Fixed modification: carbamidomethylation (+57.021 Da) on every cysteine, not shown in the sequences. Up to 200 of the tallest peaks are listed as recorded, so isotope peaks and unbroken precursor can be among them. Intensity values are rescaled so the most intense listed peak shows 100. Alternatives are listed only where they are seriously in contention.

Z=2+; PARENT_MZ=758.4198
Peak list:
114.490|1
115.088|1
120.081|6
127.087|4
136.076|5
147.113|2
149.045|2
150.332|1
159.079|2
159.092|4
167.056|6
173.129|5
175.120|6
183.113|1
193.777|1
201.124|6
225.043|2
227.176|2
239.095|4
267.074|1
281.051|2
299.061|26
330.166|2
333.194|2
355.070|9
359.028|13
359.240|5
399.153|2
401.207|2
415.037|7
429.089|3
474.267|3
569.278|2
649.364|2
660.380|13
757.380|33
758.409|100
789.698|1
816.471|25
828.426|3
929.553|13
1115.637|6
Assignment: SLEAWLGVPLFQR (secure)
Mods: none
Theoretical neutral mass: 1514.8245 Da
Cleavages seen: 7 of 12
Measured neutral mass: 1514.825 Da
Order taken from the database: S1-L2, G7-V8, P9-Q12
Peak labels:
  120.081 F immonium
  159.092 W immonium
  173.129 a2
  175.120 y1
  183.113 b2-H2O
  201.124 b2
  330.166 b3
  401.207 b4
  569.278 b5-H2O
  649.364 y11-H2O²⁺
  660.380 y5
  816.471 y7
  929.553 y8
  1115.637 y9

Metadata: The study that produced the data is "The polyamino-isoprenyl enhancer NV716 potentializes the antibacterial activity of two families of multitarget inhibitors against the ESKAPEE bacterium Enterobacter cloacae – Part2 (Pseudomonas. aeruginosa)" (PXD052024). This sample is of Pseudomonas aeruginosa BWHPSA046 origin. Lysate (1 mg/mL) incubated with CyC32yne 200 µM or DMSO overnight; click reaction with desthiobiotin-PEG3-azide; acetone precipitation; streptavidin enrichment; in-gel trypsin digestion; nanoLC-MS/MS on Q Exactive Plus (HCD). Conditions of this sample: strain: PAO1; material: total cell lysate; extract: streptavidin enrichment of desthiobiotin-clicked proteins. Proteins were proteolysed with trypsin. Instrument used: Q Exactive Plus. Fragment peaks have been charge-reduced to 1+ wherever their charge could be determined.